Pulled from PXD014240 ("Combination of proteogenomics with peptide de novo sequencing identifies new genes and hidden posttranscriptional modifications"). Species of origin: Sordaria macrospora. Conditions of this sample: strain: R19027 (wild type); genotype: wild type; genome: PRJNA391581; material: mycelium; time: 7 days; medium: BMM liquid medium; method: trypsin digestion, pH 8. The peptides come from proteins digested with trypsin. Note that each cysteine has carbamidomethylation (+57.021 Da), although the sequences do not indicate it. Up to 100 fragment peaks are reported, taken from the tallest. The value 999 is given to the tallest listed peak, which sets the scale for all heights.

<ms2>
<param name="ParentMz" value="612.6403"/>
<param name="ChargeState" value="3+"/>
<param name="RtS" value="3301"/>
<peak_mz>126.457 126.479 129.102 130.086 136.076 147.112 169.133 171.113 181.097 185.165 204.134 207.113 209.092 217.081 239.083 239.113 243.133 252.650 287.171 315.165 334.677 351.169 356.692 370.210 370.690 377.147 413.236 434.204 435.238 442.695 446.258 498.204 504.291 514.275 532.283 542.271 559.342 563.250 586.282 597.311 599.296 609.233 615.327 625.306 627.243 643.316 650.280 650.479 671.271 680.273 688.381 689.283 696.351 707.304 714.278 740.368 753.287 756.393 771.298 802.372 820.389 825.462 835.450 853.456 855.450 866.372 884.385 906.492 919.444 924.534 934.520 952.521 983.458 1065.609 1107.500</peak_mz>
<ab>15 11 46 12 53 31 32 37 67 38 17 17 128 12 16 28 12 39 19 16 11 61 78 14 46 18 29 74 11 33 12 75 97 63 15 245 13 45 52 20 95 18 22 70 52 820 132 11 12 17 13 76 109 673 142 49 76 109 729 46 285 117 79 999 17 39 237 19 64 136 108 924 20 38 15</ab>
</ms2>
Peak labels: 147.11 is y1, 351.17 is y3, 498.20 is y4, 627.24 is y5, 714.28 is y6, 771.30 is y7, 884.39 is y8, 442.70 is y8²⁺, 983.46 is y9, 209.09 is b2, 542.27 is b5, 643.32 is b6, 740.37 is b7, 370.69 is b7²⁺, 853.46 is b8, 952.52 is b9, 1065.61 is b10, 129.10 is y1-H2O, 130.09 is y1-NH3, 287.17 is y3-CH4SO, 434.20 is y4-CH4SO, 563.25 is y5-CH4SO, 609.23 is y5-H2O, 650.28 is y6-CH4SO, 707.30 is y7-CH4SO, 753.29 is y7-H2O, 377.15 is y7-H2O²⁺, 820.39 is y8-CH4SO, 866.37 is y8-H2O, 625.31 is b6-H2O, 835.45 is b8-H2O, 934.52 is b9-H2O, 181.10 is a2, 514.28 is a5, 615.33 is a6, 825.46 is a8, 924.53 is a9, 171.11 is int IG, 217.08 is int SE, 239.11 is int HT, 532.28 is int PPVHT
Peptide candidates:
1. [-17.0265]-QPPVHTPLVIGSEM[+15.9949]GM[+15.9949]K [99%]
Calculated monoisotopic mass: 1834.8957 Da
Matched intensity: 85%
Backbone bonds with an ion: 12 of 16
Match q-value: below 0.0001
Source protein: Cyclase (SMACR_03917, A0A8S9A343)
Position in protein: 78-94
Measured neutral mass: 1834.899 Da
Order not shown by the fragments: Q1-P2, P3-H5, G15-M16